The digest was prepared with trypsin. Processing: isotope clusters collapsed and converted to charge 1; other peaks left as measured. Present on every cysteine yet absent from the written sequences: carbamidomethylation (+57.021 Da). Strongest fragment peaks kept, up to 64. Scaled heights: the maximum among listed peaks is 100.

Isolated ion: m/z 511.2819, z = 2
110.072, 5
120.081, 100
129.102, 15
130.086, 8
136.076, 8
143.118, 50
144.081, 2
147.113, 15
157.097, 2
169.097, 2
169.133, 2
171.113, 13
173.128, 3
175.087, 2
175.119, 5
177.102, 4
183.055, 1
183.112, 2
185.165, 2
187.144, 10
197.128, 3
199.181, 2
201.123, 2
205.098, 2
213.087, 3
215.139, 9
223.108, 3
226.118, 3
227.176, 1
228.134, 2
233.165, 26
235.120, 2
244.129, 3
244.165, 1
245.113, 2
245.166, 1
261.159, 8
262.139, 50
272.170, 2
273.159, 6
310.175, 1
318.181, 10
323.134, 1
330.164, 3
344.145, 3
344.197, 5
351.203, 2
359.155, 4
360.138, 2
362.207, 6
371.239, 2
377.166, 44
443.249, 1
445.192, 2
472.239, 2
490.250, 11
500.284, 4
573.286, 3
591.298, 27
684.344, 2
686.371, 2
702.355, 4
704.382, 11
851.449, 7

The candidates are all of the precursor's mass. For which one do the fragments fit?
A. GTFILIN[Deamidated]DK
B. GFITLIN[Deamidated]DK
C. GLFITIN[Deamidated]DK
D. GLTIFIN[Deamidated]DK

Select C (GLFITIN[Deamidated]DK).

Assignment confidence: 99%
Matched peaks: [(120.08, "Imm-F"), (129.10, "y1-H2O"), (130.09, "y1-NH3"), (143.12, "a2"), (147.11, "y1"), (171.11, "b2"), (187.14, "int IT-CO"), (197.13, "int IT-H2O"), (215.14, "int IT"), (233.17, "int LF-CO"), (244.13, "y2-H2O"), (245.11, "y2-NH3"), (261.16, "int LF"), (262.14, "y2"), (318.18, "b3"), (330.16, "int TIN[Deamidated]"), (344.15, "int IN[Deamidated]D"), (344.20, "int FIT-H2O"), (359.16, "y3-H2O"), (360.14, "y3-NH3"), (362.21, "int FIT"), (377.17, "y3"), (443.25, "int ITIN[Deamidated]"), (445.19, "int TIN[Deamidated]D"), (472.24, "y4-H2O"), (490.25, "y4"), (573.29, "y5-H2O"), (591.30, "y5"), (686.37, "y6-H2O"), (704.38, "y6"), (851.45, "y7")]